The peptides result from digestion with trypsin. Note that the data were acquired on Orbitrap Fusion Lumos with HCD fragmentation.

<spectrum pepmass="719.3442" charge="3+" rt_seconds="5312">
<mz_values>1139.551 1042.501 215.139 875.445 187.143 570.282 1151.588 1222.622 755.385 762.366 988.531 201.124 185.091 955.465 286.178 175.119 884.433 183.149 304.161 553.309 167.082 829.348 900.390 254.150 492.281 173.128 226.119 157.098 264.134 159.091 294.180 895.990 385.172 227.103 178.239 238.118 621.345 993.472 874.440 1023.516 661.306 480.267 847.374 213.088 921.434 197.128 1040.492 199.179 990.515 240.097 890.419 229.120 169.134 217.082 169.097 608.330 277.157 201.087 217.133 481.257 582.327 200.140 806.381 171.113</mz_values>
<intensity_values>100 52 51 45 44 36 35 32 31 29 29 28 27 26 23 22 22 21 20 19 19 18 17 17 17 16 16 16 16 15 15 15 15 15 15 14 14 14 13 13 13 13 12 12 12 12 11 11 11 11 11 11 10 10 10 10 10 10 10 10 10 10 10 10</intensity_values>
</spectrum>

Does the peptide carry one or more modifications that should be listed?
Reportable modification: yes; carbamidomethylation on C5.

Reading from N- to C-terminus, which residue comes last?
Lysine, K.

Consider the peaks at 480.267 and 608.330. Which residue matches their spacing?
The observed gap, 128.063, agrees with the residue mass of glutamine (Q), 128.059.

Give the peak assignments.
294.180 y2; 480.267 y3; 608.330 y4; 755.385 y5; 884.433 y6; 955.465 y7; 1042.501 y8; 1139.551 y9; 570.282 y9^2; 847.374 b8; 277.157 y2-NH3; 254.150 b3-H2O; 829.348 b8-H2O; 900.390 b9-H2O; 385.172 int(PSAE); 159.091 imm. W

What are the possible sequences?
GTLQC[Carbamidomethyl]EASAVPSAEFQWFK - 99%
Likely co-fragmented peptide: TLAYIITELDER [z=2] - 175.119 y1; 215.139 b2; 286.178 b3; 304.161 y2; 762.366 y6; 875.445 y7; 988.531 y8